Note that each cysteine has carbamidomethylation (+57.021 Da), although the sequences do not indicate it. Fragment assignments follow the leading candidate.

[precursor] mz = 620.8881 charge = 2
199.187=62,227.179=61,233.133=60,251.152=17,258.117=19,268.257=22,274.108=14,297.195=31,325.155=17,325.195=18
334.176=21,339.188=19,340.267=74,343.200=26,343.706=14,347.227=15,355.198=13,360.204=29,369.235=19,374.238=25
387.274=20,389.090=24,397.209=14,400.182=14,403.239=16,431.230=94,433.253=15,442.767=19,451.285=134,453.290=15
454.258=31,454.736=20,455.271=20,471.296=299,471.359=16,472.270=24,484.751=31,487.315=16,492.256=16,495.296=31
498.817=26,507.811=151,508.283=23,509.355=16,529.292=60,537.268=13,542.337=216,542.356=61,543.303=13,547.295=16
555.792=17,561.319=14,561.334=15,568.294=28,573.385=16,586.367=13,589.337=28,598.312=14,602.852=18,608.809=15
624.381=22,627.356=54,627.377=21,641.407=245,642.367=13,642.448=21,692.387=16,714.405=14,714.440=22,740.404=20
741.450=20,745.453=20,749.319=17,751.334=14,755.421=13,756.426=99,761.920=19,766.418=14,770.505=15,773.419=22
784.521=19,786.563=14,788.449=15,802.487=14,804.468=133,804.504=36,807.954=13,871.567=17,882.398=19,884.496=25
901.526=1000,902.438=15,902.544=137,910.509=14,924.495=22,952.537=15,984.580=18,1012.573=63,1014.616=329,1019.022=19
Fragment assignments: [(374.238, "y(3) +VQK"), (471.296, "y(4) +P"), (542.337, "y(5) +A"), (641.407, "y(6) +V"), (804.468, "y(7) +Y"), (901.526, "y(8) +P"), (1014.616, "y(9) +L"), (507.811, "y(9)++"), (227.179, "b(2) +LI"), (340.267, "b(3) +L"), (770.505, "b(7)"), (453.290, "y(4)-H2O"), (624.381, "y(6)-NH3"), (884.496, "y(8)-NH3"), (627.356, "internal PYVAPV")]
Proposed sequence: LILPYVAPVQK
Chance of being right: 99%
Monoisotopic mass: 1239.7591 Da; Error: +2.1 ppm; Matched intensity: 55%; Cleavages seen: 7 of 10; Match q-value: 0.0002; Precursor neutral mass: 1239.762 Da

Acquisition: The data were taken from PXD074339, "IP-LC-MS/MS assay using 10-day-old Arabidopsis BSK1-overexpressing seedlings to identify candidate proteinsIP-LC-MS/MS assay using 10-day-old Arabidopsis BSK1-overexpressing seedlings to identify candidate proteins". Origin (species): Arabidopsis thaliana. Sample conditions: material: seedlings; time: 10 days; extract: anti-GFP immunoprecipitation. Protease used: trypsin. The measurements used timsTOF Pro as the mass spectrometer and CID for fragmentation.